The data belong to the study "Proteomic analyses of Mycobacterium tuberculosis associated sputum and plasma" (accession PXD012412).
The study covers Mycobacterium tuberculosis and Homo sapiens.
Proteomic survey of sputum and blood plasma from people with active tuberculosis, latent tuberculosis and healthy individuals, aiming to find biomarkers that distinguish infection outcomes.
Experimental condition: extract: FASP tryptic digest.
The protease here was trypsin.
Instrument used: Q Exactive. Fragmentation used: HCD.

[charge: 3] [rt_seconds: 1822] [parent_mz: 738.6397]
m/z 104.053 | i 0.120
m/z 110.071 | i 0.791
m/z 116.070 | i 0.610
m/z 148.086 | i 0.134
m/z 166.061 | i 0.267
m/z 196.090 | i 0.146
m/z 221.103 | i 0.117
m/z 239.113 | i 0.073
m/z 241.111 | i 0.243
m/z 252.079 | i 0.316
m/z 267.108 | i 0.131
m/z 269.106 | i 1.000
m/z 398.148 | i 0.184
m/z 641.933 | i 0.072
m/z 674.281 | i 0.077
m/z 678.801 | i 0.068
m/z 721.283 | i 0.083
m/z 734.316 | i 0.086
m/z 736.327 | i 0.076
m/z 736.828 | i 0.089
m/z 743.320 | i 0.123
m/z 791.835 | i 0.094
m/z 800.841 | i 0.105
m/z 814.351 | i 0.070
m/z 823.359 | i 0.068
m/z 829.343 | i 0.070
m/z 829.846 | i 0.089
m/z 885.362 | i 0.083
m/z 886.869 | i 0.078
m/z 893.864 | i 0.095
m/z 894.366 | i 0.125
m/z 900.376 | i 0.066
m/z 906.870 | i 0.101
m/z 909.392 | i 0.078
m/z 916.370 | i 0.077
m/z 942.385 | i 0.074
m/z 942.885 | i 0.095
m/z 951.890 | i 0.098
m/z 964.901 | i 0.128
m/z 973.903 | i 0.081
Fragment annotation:
104.053 → immonium M
110.071 → immonium H
116.070 → y1
239.113 → internal-HE-CO
241.111 → a2
267.108 → internal-HE
269.106 → b2
398.148 → b3
814.351 → y16-NH3^2
900.376 → y18-NH3^2
964.901 → y19-NH3^2
Interpretation: MHEGDEGPGHHHKPGLGEGTP plus a calcium ion in place of two protons (+37.947 Da), site not determined
Reliability: 40%
Observed mass: 2212.897 Da